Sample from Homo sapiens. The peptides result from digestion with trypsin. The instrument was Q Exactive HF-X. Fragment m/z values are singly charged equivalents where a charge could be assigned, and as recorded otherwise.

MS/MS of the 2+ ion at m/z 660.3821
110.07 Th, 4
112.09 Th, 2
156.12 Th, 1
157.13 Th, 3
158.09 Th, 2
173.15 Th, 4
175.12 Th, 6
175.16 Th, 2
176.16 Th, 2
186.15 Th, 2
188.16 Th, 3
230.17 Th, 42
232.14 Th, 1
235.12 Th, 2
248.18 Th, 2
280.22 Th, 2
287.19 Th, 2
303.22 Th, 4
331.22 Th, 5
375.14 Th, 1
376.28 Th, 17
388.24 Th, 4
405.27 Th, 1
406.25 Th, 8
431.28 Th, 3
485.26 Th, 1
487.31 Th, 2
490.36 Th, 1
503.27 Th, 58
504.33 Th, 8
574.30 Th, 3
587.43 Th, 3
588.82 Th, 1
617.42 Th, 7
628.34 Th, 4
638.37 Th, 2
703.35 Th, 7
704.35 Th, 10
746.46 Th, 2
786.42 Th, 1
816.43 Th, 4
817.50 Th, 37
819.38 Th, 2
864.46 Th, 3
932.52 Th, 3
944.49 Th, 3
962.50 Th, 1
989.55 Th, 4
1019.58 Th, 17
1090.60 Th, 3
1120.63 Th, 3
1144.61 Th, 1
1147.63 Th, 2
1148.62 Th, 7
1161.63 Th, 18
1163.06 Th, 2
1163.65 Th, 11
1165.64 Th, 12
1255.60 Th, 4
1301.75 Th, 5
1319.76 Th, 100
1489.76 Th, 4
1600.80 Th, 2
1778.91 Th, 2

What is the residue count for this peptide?
8 amino acid residues.

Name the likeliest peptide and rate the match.
(tmt)-TGN(deam)AEIQK(tmt)
Est. probability: 99%

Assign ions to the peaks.
y1 376.28; y2 504.33; y3 617.42; y4 746.46; y5 817.50; y6 932.52; y7 989.55; b1 331.22; b2 388.24; b3 503.27; b4 574.30; b5 703.35; b6 816.43; b7 944.49; y2-NH3 487.31; b3-H2O 485.26; a1 303.22; prec 1319.76; whole tag 230.17

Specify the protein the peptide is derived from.
Plakophilin-1 (PKP1, Q13835), residues 341 to 348.

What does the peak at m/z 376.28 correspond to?
The m/z 376.28 peak is y1, meaning the last residue (K), charge 1+.

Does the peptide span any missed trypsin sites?
It has none.